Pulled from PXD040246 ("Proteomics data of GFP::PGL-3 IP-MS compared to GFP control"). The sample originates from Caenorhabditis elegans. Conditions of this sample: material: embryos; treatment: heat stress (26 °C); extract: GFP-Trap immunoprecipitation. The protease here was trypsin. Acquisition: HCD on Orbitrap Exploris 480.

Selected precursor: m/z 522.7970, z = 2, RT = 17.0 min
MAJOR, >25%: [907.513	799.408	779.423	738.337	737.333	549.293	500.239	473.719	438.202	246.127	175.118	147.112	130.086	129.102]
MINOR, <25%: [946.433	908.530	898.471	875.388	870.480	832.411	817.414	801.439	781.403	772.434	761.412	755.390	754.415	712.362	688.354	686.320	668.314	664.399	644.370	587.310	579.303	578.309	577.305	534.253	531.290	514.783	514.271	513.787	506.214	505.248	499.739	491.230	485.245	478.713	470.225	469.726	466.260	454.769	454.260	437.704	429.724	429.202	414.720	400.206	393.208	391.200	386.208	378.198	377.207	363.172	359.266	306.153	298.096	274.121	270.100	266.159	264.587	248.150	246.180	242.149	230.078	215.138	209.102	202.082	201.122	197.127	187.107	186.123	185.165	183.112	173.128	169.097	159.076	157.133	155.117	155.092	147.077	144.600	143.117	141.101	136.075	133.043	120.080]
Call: HKDFGTLVK - 0.99
Mods: none
Molecular formula: C48H77N13O13
Calculated monoisotopic mass: 1043.5764 Da
Mass error: +2.9 ppm
Protein: Nuclear pore complex protein 15 (npp-15, P34343)
Protein's organism: Caenorhabditis elegans
Order taken from the database: F4-T6
Assignments:
ion	m/z
imm(F)	120.080
y1-H2O	129.102
y1-NH3	130.086
y1	147.112
y2	246.180
b2-H2O	248.150
b2	266.159
y3	359.266
b3-H2O	363.172
b7-H2O²⁺	391.200
b7²⁺	400.206
y8²⁺	454.260
p-H2O²⁺	513.787
y6	664.399
b6-H2O	668.314
b6	686.320
y7-H2O	761.412
y7	779.423
b7	799.408
a8	870.480
b8	898.471
y8	907.513